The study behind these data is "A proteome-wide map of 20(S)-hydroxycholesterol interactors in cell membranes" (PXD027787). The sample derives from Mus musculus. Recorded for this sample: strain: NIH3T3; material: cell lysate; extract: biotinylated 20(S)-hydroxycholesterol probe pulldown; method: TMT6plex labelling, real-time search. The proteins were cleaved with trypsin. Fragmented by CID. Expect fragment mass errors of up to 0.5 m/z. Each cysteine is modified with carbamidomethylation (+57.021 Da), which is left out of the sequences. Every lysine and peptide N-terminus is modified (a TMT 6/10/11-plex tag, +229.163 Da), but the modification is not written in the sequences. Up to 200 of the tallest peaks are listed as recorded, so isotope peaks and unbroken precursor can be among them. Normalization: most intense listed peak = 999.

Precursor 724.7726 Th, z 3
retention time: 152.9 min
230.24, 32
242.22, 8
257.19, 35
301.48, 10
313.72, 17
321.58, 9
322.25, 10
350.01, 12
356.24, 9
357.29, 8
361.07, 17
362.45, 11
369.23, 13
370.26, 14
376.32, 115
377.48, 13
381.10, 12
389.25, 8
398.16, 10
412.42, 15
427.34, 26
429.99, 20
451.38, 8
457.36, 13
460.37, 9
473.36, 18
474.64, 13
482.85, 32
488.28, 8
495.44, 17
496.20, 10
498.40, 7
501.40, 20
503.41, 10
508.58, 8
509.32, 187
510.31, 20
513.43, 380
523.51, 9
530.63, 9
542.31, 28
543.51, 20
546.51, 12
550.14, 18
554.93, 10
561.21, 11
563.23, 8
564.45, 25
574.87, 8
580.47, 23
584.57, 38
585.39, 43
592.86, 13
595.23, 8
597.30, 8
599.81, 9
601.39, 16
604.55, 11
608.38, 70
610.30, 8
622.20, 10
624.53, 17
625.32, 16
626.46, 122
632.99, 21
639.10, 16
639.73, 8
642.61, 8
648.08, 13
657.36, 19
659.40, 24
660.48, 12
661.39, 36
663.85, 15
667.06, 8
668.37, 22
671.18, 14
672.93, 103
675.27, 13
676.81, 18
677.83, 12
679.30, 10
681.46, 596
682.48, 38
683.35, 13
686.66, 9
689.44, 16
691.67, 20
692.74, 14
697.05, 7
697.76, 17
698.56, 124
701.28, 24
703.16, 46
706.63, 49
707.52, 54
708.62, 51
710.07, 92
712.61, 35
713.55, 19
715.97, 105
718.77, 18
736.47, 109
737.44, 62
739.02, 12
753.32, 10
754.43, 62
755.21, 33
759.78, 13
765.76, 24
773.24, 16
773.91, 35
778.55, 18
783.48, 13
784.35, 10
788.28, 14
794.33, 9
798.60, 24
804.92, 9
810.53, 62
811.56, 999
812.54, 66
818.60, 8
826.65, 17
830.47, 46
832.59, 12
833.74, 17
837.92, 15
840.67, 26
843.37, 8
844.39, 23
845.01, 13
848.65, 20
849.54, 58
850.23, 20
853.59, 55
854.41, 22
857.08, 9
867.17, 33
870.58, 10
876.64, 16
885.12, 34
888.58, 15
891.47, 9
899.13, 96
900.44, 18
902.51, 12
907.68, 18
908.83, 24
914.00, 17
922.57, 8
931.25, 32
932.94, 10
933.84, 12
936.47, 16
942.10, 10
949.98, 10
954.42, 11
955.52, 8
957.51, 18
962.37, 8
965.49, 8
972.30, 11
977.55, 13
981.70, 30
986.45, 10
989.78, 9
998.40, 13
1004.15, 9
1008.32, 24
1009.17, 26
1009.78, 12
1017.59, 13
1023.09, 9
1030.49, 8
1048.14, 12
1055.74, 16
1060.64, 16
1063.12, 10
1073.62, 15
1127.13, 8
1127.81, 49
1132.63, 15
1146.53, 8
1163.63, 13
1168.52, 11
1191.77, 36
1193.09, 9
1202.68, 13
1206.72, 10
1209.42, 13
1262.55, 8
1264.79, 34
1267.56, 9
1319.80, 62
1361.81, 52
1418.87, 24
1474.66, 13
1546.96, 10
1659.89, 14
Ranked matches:
* VQQLLPPWQVQIHK (secure)
Modified residues: only the fixed ones
Calculated mass: 2171.2985 Da
Explained intensity: 51%
Backbone bonds with an ion: 11 of 13
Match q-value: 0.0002
Organism: Mus musculus
Order not shown by the fragments: V1-Q3
What each peak is: 257.19 (y2 2+); 376.32 (y1); 377.48 (y1 iso1); 427.34 (y5 2+); 513.43 (y2); 584.57 (y7 2+); 585.39 (b3); 626.46 (y3); 632.99 (y8 2+); 681.46 (y9 2+); 698.56 (b4); 710.07 (b10 2+); 736.47 (y4-H2O); 754.43 (y4); 773.91 (b11 2+); 811.56 (b5); 812.54 (b5 iso1); 830.47 (b12 2+); 853.59 (y5); 854.41 (y5 iso1); 899.13 (b13 2+); 981.70 (y6); 1191.77 (b8); 1264.79 (y8); 1319.80 (b9); 1361.81 (y9); 1418.87 (b10)